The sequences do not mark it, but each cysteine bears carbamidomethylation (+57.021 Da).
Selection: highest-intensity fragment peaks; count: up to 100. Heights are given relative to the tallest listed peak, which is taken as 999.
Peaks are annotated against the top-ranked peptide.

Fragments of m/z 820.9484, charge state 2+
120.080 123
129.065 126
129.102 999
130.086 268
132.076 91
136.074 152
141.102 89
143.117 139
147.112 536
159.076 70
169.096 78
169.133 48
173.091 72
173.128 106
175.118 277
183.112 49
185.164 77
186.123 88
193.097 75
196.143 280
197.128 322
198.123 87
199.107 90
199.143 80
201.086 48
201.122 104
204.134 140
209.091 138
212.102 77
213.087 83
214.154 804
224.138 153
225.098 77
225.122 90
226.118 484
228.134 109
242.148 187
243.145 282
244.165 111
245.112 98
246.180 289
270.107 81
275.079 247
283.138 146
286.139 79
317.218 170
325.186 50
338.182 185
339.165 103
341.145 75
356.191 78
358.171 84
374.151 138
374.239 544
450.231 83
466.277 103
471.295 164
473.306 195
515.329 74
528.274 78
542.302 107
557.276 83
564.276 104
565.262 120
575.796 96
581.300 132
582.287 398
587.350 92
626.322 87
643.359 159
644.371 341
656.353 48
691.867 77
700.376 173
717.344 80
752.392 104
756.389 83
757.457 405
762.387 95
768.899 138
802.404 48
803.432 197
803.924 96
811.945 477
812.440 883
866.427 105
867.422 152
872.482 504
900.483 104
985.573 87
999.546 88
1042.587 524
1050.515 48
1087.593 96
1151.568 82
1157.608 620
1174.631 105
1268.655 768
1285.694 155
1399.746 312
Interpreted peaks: y1 (147.112); y2 (246.180); y3 (317.218); y4 (374.239); y5 (473.306); y6 (587.350); y7 (644.371); y8 (757.457); y9 (872.482); y10 (985.573); y11 (1042.587); y12 (1157.608); y13 (1285.694); y13++ (643.359); y14 (1399.746); y14++ (700.376); b2 (242.148); b3 (356.191); y1-H2O (129.102); y1-NH3 (130.086); y14-NH3++ (691.867); b2-H2O (224.138); b2-NH3 (225.122); b3-H2O (338.182); b3-NH3 (339.165); b4-H2O (466.277); b5-H2O (581.300); b5-NH3 (582.287); b7-NH3 (752.392); b8-H2O (866.427); b8-NH3 (867.422); b11-NH3 (1151.568); b11-H2O++ (575.796); a2 (214.154); p-H2O++ (811.945); p-NH3++ (812.440); GA internal (129.065); IN internal (228.134); NK internal (243.145); DGI internal (286.139); NKD internal (358.171)
Plausible peptides:
#1 QINKDGIDLGNVGAVK: 0.99
PTMs: none
Molecular formula: C70H121N21O24
Share of listed intensity explained: 60%
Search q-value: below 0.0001
From protein: acetylglutamate kinase (PTTT1_LOCUS5746, A0A8J9S0A4)
Residues: 171-186
Protein's organism: Phaeodactylum tricornutum
Precursor neutral mass: 1639.882 Da
Residues the ladder does not order: Q1-I2

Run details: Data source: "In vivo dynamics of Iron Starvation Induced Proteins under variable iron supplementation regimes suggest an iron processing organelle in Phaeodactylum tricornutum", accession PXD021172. The sample was obtained from Phaeodactylum tricornutum. Proteins were subjected to digestion with trypsin. The peptides were measured on Q Exactive Plus.